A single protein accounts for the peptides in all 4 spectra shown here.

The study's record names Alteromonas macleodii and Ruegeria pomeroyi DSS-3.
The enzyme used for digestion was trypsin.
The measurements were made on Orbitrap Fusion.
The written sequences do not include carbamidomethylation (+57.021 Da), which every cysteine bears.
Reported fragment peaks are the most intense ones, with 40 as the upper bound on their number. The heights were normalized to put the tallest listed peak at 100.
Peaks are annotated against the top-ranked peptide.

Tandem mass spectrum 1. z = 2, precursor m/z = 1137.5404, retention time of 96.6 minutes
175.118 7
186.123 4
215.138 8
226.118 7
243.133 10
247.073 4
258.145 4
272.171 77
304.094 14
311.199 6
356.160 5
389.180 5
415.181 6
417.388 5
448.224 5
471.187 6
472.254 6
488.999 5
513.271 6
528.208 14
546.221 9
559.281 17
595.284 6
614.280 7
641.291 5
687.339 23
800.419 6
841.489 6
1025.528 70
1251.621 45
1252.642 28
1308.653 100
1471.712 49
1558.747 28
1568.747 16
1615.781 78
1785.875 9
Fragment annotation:
175.118 → y1
272.171 → y2
472.254 → y4
559.281 → y5
687.339 → y6
800.419 → y7
1025.528 → y9
1251.621 → y11
1308.653 → y12
1471.712 → y13
1558.747 → y14
1615.781 → y15
1785.875 → y17
243.133 → b2
546.221 → b5
356.160 → b3-H2O
471.187 → b4-H2O
528.208 → b5-H2O
641.291 → b6-H2O
215.138 → a2
226.118 → internal PQ
247.073 → internal MD
258.145 → internal IGS
304.094 → internal MDG
Leading candidate: ELMDGIGSYGPEPQIQSAEPR, 0.99

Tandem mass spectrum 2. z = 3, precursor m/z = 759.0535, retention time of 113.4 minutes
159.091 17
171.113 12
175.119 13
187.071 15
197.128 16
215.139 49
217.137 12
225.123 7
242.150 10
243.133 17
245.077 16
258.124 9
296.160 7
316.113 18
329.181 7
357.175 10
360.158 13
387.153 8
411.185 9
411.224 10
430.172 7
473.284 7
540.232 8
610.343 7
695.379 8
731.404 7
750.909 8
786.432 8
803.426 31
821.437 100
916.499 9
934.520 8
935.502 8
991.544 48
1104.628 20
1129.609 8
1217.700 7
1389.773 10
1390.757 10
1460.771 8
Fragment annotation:
175.119 → y1
473.284 → y4
610.343 → y5
821.437 → y7
411.224 → y7(2+)
934.520 → y8
991.544 → y9
1104.628 → y10
1217.700 → y11
1389.773 → y13
695.379 → y13(2+)
243.133 → b2
225.123 → b2-H2O
296.160 → b3-H2O
411.185 → b4-H2O
540.232 → b5-H2O
215.139 → a2
171.113 → internal IG
187.071 → internal AD
242.150 → internal QL
245.077 → internal DE
258.124 → internal AW
316.113 → internal ADE
357.175 → internal AGDI
387.153 → internal ADEA
430.172 → internal WAGD
159.091 → immonium W
Leading candidate: ELADEAWAGDIIGIPNHGQLR, 0.99

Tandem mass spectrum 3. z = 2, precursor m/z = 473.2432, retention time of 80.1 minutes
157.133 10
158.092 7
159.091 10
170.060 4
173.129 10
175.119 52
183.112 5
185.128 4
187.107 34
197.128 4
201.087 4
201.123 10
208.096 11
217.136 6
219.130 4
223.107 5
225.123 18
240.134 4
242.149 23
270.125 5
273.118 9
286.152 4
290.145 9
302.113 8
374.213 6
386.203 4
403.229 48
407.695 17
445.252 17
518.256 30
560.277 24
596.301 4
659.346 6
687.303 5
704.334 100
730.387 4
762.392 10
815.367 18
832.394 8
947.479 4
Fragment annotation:
175.119 → y1
290.145 → y2
403.229 → y3
518.256 → y4
704.334 → y5
832.394 → y6
242.149 → b2
158.092 → y1-NH3
273.118 → y2-NH3
386.203 → y3-NH3
687.303 → y5-NH3
815.367 → y6-NH3
407.695 → y6-H2O(2+)
225.123 → b2-NH3
302.113 → internal WD
159.091 → immonium W
Leading candidate: LQWDIDR, 0.99

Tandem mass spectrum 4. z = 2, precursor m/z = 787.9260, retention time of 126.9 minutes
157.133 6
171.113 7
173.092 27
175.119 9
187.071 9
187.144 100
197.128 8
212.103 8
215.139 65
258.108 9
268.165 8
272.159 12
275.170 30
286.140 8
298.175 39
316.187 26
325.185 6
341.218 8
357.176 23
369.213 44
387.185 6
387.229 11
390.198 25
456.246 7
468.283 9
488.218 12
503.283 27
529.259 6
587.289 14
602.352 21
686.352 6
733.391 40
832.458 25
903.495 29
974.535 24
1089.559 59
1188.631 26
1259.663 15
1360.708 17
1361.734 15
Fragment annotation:
275.170 → y3
390.198 → y4
503.283 → y5
602.352 → y6
733.391 → y7
832.458 → y8
903.495 → y9
974.535 → y10
1089.559 → y11
1188.631 → y12
1259.663 → y13
1360.708 → y14
215.139 → b2
316.187 → b3
387.229 → b4
197.128 → b2-H2O
298.175 → b3-H2O
369.213 → b4-H2O
468.283 → b5-H2O
187.144 → a2
171.113 → internal AV
173.092 → internal TA
187.071 → internal DA
258.108 → internal DAA
272.159 → internal TAV
286.140 → internal AVD
357.176 → internal AVDA
387.185 → internal TAVD
Leading candidate: TLTAVDAAVMVIDGAK, 0.99

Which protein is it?
Peptide chain release factor 3 (prfC, Q5LQ01, Ruegeria pomeroyi).

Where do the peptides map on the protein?
TLTAVDAAVMVIDGAK (107-122), ELMDGIGSYGPEPQIQSAEPR (272-292), ELADEAWAGDIIGIPNHGQLR (359-379), LQWDIDR (511-517).

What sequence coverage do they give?
Coverage = 65/535 residues = 12%.